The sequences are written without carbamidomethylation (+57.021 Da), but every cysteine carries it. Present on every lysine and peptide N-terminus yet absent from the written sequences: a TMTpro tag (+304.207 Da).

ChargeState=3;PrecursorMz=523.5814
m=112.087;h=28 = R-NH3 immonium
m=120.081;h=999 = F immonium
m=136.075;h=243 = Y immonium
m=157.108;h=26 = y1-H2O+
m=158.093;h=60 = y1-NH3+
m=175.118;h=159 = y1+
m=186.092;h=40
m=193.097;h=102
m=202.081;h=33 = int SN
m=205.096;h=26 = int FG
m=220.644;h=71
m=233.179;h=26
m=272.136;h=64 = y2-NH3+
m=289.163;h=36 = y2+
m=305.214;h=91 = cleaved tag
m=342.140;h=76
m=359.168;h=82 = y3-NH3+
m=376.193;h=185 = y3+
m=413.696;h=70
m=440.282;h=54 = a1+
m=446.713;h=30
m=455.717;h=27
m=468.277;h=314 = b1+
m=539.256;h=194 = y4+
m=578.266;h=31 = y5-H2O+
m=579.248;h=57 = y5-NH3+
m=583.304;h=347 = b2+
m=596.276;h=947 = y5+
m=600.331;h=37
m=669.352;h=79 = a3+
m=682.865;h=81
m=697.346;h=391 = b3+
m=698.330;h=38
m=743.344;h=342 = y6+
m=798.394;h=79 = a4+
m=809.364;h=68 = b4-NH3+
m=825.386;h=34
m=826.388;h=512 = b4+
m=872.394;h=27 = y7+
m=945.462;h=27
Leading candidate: YDNEFGYSNR - 0.99
Intensity explained: 89%; Cleavages seen: 9 of 9; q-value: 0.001; Precursor neutral mass: 1567.722 Da; Cleavage: one end was not made by the enzyme

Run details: The specimen is from Homo sapiens. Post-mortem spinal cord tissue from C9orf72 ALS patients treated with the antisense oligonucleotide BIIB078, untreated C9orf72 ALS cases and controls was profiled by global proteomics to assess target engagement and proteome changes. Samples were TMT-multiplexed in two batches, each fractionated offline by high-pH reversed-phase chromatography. Recorded for this sample: run type: fraction series; material: spinal cord tissue; extract: high-pH reversed-phase peptide fraction; fraction: 49. Proteins were cut into peptides with trypsin. Acquired on Orbitrap Astral with HCD.